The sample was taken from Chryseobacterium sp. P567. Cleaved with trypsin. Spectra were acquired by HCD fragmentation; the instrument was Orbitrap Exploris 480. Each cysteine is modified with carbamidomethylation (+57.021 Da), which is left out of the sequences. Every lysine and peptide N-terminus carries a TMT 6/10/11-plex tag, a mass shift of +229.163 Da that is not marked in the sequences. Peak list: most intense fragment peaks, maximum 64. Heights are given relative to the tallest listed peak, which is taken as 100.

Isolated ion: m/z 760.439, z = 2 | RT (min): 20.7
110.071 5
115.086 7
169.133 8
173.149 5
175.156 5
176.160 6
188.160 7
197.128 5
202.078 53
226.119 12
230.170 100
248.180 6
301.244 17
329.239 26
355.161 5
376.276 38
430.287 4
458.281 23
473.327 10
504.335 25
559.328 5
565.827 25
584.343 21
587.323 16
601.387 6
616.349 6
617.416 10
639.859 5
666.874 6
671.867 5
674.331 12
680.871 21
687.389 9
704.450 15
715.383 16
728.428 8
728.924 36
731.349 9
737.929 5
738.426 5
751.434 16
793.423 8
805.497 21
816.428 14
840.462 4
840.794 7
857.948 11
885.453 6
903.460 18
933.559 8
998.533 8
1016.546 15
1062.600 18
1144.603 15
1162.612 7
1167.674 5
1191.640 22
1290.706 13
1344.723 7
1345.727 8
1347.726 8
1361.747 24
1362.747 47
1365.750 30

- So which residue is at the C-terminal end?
  Residue: lysine (K).

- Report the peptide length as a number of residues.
  9 residues in total.

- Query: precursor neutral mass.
  1518.863 Da, calculated as (m/z − 1.00728) × 2.

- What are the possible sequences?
  VEEQTSIQK, high, 99%

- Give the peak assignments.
  230.17: cleaved tag
301.24: a1+
329.24: b1+
376.28: y1+
430.29: a2+
458.28: b2+
504.34: y2+
559.33: a3+
587.32: b3+
617.42: y3+
687.39: a4+
704.45: y4+
715.38: b4+
751.43: precursor-H2O++
805.50: y5+
816.43: b5+
885.45: b6-H2O+
903.46: b6+
933.56: y6+
998.53: b7-H2O+
1016.55: b7+
1062.60: y7+
1144.60: b8+
1191.64: y8+

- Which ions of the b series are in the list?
  b1, b2, b3, b4, b5, b6, b7 and b8.

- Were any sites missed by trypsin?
  It has none.